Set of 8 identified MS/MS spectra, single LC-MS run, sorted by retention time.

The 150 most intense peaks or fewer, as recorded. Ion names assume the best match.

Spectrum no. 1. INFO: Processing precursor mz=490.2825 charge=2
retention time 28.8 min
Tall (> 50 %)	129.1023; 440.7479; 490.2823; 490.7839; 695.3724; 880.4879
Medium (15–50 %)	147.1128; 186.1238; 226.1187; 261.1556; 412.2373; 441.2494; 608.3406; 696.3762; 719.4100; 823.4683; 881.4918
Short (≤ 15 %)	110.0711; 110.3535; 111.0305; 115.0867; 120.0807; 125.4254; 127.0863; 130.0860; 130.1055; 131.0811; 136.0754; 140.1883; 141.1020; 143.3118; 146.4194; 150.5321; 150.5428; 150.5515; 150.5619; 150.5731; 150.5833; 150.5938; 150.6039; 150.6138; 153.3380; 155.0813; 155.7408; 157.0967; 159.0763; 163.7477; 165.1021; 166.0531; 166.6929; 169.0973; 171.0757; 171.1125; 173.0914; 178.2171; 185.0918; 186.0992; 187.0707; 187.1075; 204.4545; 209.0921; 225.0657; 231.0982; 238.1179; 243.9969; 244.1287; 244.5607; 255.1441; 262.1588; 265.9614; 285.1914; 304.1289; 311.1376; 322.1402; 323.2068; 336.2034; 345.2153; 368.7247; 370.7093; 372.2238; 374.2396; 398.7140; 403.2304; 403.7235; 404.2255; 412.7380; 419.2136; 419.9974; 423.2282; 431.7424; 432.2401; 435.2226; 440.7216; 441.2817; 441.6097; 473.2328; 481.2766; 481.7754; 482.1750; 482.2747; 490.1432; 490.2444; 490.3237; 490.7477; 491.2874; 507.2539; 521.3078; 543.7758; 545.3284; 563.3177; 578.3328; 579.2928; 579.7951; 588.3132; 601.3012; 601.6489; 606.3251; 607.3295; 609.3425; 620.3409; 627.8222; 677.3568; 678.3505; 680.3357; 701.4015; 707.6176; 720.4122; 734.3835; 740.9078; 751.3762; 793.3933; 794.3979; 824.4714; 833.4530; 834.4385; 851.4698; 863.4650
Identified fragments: 147.1128 -> y(1), 261.1556 -> y(2), 374.2396 -> y(3), 521.3078 -> y(4), 608.3406 -> y(5), 695.3724 -> y(6), 823.4683 -> y(7), 412.2373 -> y(7)^2, 880.4879 -> y(8), 440.7479 -> y(8)^2, 157.0967 -> b(2), 285.1914 -> b(3), 372.2238 -> b(4), 606.3251 -> b(6), 719.4100 -> b(7), 833.4530 -> b(8), 130.0860 -> y(1)-17, 244.1287 -> y(2)-17, 677.3568 -> y(6)-18, 678.3505 -> y(6)-17, 403.2304 -> y(7)-18^2, 403.7235 -> y(7)-17^2, 863.4650 -> y(8)-17, 431.7424 -> y(8)-18^2, 588.3132 -> b(6)-18, 701.4015 -> b(7)-18, 129.1023 -> a(2), 578.3328 -> a(6), 481.2766 -> p-18^2, 490.2823 -> p^2, 186.1238 -> internal GK, 304.1289 -> internal SSF-18, 322.1402 -> internal SSF, 435.2226 -> internal SSFI, 120.0807 -> F immonium, 130.1055 -> a(2) M+1, 262.1588 -> y(2) M+1, 404.2255 -> y(7)-17^2 M+1, 412.7380 -> y(7)^2 M+1, 432.2401 -> y(8)-18^2 M+1, 441.2494 -> y(8)^2 M+1, 481.7754 -> p-18^2 M+1, 482.2747 -> p-18^2 M+2, 490.7839 -> p^2 M+1, 491.2874 -> p^2 M+2, 607.3295 -> b(6) M+1, 609.3425 -> y(5) M+1, 696.3762 -> y(6) M+1, 720.4122 -> b(7) M+1, 824.4714 -> y(7) M+1, 881.4918 -> y(8) M+1
Suggested sequence: VGKSSFINK (99%)
Molecular formula: C44H74N12O13
Calculated monoisotopic mass: 978.5498 Da
Bonds covered: 8 of 8
Measured neutral mass: 978.550 Da

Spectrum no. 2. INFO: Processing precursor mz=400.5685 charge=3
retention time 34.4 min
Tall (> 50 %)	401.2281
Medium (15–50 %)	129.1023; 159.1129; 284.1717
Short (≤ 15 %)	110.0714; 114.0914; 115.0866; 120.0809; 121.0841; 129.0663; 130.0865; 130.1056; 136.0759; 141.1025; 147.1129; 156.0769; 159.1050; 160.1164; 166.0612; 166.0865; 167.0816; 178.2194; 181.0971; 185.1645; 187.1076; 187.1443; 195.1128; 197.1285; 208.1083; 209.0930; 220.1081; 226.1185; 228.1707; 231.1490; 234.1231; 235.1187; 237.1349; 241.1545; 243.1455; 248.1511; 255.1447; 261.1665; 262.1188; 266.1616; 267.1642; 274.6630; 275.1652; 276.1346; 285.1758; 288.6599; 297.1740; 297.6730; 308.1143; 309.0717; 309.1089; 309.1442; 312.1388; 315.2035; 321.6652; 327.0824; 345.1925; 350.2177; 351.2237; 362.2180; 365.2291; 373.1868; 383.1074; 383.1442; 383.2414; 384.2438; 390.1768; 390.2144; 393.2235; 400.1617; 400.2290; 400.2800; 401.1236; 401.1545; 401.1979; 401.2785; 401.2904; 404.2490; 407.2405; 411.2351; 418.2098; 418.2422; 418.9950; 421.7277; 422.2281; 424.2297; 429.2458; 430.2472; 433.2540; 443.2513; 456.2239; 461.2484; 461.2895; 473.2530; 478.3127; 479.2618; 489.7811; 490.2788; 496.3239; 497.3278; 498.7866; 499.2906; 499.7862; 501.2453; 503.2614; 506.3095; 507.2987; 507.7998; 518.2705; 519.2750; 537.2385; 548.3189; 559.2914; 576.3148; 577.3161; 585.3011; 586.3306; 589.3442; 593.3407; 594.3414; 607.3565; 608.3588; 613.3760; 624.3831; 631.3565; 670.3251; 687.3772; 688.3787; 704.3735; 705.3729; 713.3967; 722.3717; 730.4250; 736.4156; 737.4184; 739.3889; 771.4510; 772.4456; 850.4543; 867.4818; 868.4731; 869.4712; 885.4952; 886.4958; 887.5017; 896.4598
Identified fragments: 147.1129 -> y(1), 284.1717 -> y(2), 383.2414 -> y(3), 496.3239 -> y(4), 624.3831 -> y(5), 771.4510 -> y(6), 885.4952 -> y(7), 443.2513 -> y(7)^2, 507.2987 -> y(8)^2, 187.1076 -> b(2), 315.2035 -> b(3), 429.2458 -> b(4), 576.3148 -> b(5), 288.6599 -> b(5)^2, 704.3735 -> b(6), 129.1023 -> y(1)-18, 130.0865 -> y(1)-17, 266.1616 -> y(2)-18, 365.2291 -> y(3)-18, 478.3127 -> y(4)-18, 607.3565 -> y(5)-17, 868.4731 -> y(7)-17, 498.7866 -> y(8)-17^2, 548.3189 -> y(9)-17^2, 411.2351 -> b(4)-18, 559.2914 -> b(5)-17, 159.1129 -> a(2), 228.1707 -> internal VK, 234.1231 -> internal NF-28, 237.1349 -> internal VH, 243.1455 -> internal KN, 262.1188 -> internal NF, 276.1346 -> internal FQ, 350.2177 -> internal IVH, 390.1768 -> internal NFQ, 390.2144 -> internal KNF, 503.2614 -> internal NFQI, 518.2705 -> internal KNFQ, 110.0714 -> H immonium, 120.0809 -> F immonium, 121.0841 -> F immonium M+1, 130.1056 -> y(1)-18 M+1, 160.1164 -> a(2) M+1, 267.1642 -> y(2)-18 M+1, 285.1758 -> y(2) M+1, 351.2237 -> internal IVH M+1, 384.2438 -> y(3) M+1, 430.2472 -> b(4) M+1, 497.3278 -> y(4) M+1, 499.2906 -> y(8)-17^2 M+1, 507.7998 -> y(8)^2 M+1, 519.2750 -> internal KNFQ M+1, 577.3161 -> b(5) M+1, 608.3588 -> y(5)-17 M+1, 705.3729 -> b(6) M+1, 869.4712 -> y(7)-17 M+1, 886.4958 -> y(7) M+1, 887.5017 -> y(7) M+2
Suggested sequence: SVKNFQIVHK (99%)
Molecular formula: C55H90N16O14
Calculated monoisotopic mass: 1198.6822 Da
Bonds covered: 8 of 9
Measured neutral mass: 1198.684 Da

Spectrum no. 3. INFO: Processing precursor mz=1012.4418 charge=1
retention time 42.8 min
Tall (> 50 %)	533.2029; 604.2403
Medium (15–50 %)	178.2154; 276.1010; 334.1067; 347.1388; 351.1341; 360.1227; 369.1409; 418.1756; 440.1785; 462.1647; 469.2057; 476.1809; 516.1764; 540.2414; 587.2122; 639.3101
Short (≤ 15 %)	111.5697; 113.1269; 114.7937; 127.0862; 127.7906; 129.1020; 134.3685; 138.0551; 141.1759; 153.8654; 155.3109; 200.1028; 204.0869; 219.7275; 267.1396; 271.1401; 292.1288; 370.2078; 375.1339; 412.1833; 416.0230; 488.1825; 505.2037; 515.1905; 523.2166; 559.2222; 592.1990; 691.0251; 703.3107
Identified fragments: 334.1067 -> b(3), 462.1647 -> b(4), 533.2029 -> b(5), 604.2403 -> b(6), 703.3107 -> b(7), 292.1288 -> y(2)-18, 469.2057 -> b(5)-64, 515.1905 -> b(5)-18, 516.1764 -> b(5)-17, 540.2414 -> b(6)-64, 587.2122 -> b(6)-17, 639.3101 -> b(7)-64, 271.1401 -> internal QAA, 347.1388 -> internal AM(ox)Q, 370.2078 -> internal QAAV, 418.1756 -> internal AM(ox)QA
Suggested sequence: DAM(ox)QAAVQY (99%)
Molecular formula: C42H65N11O16S
Calculated monoisotopic mass: 1011.4331 Da
Bonds covered: 5 of 8
Measured neutral mass: 1011.435 Da

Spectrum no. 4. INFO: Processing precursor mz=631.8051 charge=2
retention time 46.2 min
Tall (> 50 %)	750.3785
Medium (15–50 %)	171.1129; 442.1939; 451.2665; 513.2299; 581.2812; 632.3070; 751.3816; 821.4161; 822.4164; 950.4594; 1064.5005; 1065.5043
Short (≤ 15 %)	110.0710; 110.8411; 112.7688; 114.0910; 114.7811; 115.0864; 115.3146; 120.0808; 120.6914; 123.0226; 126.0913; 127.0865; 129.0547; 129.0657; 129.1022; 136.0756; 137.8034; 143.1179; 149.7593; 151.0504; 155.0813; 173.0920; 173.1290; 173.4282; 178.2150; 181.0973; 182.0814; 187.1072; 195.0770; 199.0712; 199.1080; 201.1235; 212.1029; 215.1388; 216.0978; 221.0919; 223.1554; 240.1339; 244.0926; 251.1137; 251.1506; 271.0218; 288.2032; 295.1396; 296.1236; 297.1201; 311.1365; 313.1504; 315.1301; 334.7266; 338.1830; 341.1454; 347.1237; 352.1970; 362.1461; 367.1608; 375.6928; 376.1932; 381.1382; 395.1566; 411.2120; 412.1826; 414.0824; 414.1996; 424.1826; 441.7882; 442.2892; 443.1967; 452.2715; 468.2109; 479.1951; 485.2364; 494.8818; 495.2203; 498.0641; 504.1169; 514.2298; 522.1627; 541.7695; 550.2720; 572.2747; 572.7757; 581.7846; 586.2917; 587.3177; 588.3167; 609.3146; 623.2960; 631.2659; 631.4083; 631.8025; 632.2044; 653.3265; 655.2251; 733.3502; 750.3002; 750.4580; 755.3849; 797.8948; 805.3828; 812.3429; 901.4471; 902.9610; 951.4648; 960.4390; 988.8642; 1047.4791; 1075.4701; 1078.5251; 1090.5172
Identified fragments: 182.0814 -> y(1), 338.1830 -> y(2), 451.2665 -> y(3), 653.3265 -> y(5), 750.3785 -> y(6), 375.6928 -> y(6)^2, 821.4161 -> y(7), 411.2120 -> y(7)^2, 950.4594 -> y(8), 1064.5005 -> y(9), 581.2812 -> y(10)^2, 199.1080 -> b(2), 313.1504 -> b(3), 442.1939 -> b(4), 513.2299 -> b(5), 812.3429 -> b(8), 733.3502 -> y(6)-17, 1047.4791 -> y(9)-17, 572.2747 -> y(10)-18^2, 181.0973 -> b(2)-18, 295.1396 -> b(3)-18, 296.1236 -> b(3)-17, 424.1826 -> b(4)-18, 495.2203 -> b(5)-18, 171.1129 -> a(2), 414.1996 -> a(4), 485.2364 -> a(5), 623.2960 -> p-17^2, 631.8025 -> p^2, 212.1029 -> internal PN, 216.0978 -> internal NE-28, 244.0926 -> internal NE, 297.1201 -> internal NEA-18, 315.1301 -> internal NEA, 341.1454 -> internal PNE, 412.1826 -> internal PNEA, 136.0756 -> Y immonium, 376.1932 -> y(6)^2 M+1, 443.1967 -> b(4) M+1, 452.2715 -> y(3) M+1, 514.2298 -> b(5) M+1, 572.7757 -> y(10)-18^2 M+1, 581.7846 -> y(10)^2 M+1, 632.3070 -> p^2 M+1, 751.3816 -> y(6) M+1, 822.4164 -> y(7) M+1, 951.4648 -> y(8) M+1, 1065.5043 -> y(9) M+1
Suggested sequence: TPNEAPSDLRY (99%)
Molecular formula: C54H83N15O20
Calculated monoisotopic mass: 1261.5939 Da
Bonds covered: 9 of 10
Measured neutral mass: 1261.596 Da

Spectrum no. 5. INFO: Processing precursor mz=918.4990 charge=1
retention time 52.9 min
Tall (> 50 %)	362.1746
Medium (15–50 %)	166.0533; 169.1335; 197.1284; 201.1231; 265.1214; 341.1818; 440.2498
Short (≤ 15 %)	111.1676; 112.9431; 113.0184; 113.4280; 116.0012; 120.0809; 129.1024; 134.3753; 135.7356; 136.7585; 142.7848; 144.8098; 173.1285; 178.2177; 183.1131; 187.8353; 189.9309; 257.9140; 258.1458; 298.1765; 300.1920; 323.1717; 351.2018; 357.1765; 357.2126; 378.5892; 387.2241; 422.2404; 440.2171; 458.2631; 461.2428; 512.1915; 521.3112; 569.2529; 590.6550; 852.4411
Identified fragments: 166.0533 -> y(1), 265.1214 -> y(2), 362.1746 -> y(3), 461.2428 -> y(4), 201.1231 -> b(2), 300.1920 -> b(3), 387.2241 -> b(4), 458.2631 -> b(5), 298.1765 -> y(3)-64, 440.2498 -> b(5)-18, 173.1285 -> a(2), 169.1335 -> internal VP-28, 197.1284 -> internal VP, 258.1458 -> internal VSA, 357.2126 -> internal VVSA
Suggested sequence: TVVSAVPVM(ox) (99%)
Molecular formula: C40H71N9O13S
Calculated monoisotopic mass: 917.4892 Da
Bonds covered: 7 of 8
Measured neutral mass: 917.492 Da

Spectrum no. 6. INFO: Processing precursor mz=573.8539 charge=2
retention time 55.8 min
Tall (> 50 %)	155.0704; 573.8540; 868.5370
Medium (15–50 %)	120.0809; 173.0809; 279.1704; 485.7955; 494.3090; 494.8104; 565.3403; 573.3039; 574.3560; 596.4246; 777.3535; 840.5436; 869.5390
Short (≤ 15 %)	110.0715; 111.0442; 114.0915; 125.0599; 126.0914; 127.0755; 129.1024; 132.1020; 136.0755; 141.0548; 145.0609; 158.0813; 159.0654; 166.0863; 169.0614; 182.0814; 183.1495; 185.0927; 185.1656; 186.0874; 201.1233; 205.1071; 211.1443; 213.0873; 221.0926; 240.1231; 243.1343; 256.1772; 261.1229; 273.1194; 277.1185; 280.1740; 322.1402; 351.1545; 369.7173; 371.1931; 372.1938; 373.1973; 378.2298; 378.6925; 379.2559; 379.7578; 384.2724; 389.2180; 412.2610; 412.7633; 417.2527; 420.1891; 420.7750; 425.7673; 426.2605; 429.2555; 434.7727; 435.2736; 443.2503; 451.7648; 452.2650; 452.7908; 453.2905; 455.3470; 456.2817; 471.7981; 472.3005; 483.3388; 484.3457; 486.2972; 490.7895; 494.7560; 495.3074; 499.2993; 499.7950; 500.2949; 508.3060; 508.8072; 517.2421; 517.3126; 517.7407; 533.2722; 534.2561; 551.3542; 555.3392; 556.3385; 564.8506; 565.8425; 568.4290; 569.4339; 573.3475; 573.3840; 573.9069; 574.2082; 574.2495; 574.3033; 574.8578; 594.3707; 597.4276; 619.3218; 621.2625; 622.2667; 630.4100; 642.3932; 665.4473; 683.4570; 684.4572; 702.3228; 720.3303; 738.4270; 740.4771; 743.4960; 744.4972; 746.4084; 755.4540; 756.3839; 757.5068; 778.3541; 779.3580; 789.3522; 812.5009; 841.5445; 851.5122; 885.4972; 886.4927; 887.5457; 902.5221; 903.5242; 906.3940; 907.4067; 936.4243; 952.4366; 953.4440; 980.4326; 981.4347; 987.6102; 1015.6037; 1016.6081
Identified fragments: 132.1020 -> y(1), 279.1704 -> y(2), 256.1772 -> b(2), 384.2724 -> b(3), 483.3388 -> b(4), 596.4246 -> b(5), 683.4570 -> b(6), 740.4771 -> b(7), 868.5370 -> b(8), 434.7727 -> b(8)^2, 1015.6037 -> b(9), 508.3060 -> b(9)^2, 114.0915 -> y(1)-18, 389.2180 -> y(3)-18, 533.2722 -> y(5)-18, 534.2561 -> y(5)-17, 746.4084 -> y(7)-17, 665.4473 -> b(6)-18, 851.5122 -> b(8)-17, 425.7673 -> b(8)-18^2, 426.2605 -> b(8)-17^2, 499.2993 -> b(9)-18^2, 499.7950 -> b(9)-17^2, 455.3470 -> a(4), 568.4290 -> a(5), 840.5436 -> a(8), 987.6102 -> a(9), 564.8506 -> p-18^2, 565.3403 -> p-17^2, 573.8540 -> p^2, 273.1194 -> internal SGQ, 420.1891 -> internal SGQF, 120.0809 -> F immonium, 280.1740 -> y(2) M+1, 435.2736 -> b(8)^2 M+1, 484.3457 -> b(4) M+1, 500.2949 -> b(9)-17^2 M+1, 508.8072 -> b(9)^2 M+1, 565.8425 -> p-17^2 M+1, 569.4339 -> a(5) M+1, 597.4276 -> b(5) M+1, 684.4572 -> b(6) M+1, 841.5445 -> a(8) M+1, 869.5390 -> b(8) M+1, 1016.6081 -> b(9) M+1
Suggested sequence: RVKVISGQFL (99%)
Molecular formula: C53H91N15O13
Calculated monoisotopic mass: 1145.6921 Da
Bonds covered: 8 of 9
Measured neutral mass: 1145.693 Da

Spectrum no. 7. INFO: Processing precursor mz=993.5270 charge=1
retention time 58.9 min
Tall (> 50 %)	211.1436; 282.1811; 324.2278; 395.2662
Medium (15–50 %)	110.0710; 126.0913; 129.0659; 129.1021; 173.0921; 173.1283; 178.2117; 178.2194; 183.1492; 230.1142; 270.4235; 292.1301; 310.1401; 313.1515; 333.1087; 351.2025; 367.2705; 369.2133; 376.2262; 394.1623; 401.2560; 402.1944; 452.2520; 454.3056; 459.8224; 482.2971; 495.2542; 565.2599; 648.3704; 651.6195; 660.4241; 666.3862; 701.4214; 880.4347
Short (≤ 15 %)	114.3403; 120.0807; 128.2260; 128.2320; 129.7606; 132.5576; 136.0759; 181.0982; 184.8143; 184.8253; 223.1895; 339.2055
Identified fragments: 310.1401 -> y(2), 880.4347 -> y(8), 211.1436 -> b(2), 324.2278 -> b(3), 395.2662 -> b(4), 482.2971 -> b(5), 292.1301 -> y(2)-18, 666.3862 -> b(7)-18, 183.1492 -> a(2), 367.2705 -> a(4), 454.3056 -> a(5), 282.1811 -> internal PLA, 369.2133 -> internal PLAS, 136.0759 -> Y immonium
Suggested sequence: LPLASTTQY (99%)
Molecular formula: C45H72N10O15
Calculated monoisotopic mass: 992.5179 Da
Bonds covered: 6 of 8
Measured neutral mass: 992.520 Da

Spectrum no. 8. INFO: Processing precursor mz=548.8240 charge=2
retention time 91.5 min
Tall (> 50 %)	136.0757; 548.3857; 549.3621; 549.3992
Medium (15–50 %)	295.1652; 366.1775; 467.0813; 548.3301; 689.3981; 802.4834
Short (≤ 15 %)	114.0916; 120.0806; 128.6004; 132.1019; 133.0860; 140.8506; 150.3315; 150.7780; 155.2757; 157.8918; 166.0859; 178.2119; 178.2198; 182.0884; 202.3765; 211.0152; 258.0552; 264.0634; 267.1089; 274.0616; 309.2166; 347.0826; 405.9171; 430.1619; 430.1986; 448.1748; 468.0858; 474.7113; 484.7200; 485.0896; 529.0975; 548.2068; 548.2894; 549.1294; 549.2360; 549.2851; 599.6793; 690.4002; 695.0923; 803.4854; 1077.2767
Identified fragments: 132.1019 -> y(1), 295.1652 -> y(2), 267.1089 -> b(2), 366.1775 -> b(3), 689.3981 -> b(6), 802.4834 -> b(7), 114.0916 -> y(1)-18, 136.0757 -> Y immonium, 690.4002 -> b(6) M+1, 803.4854 -> b(7) M+1
Suggested sequence: EHVPLLLYI (95%)
Molecular formula: C54H85N11O13
Calculated monoisotopic mass: 1095.6328 Da
Bonds covered: 5 of 8
Measured neutral mass: 1095.633 Da

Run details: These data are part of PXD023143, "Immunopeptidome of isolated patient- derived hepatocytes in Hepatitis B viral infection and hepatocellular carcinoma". Source organism: Homo sapiens. The sample: extract: HLA-I bound peptides (immunoprecipitation). Digestion enzyme: none used. Acquired on Orbitrap Fusion Lumos with HCD.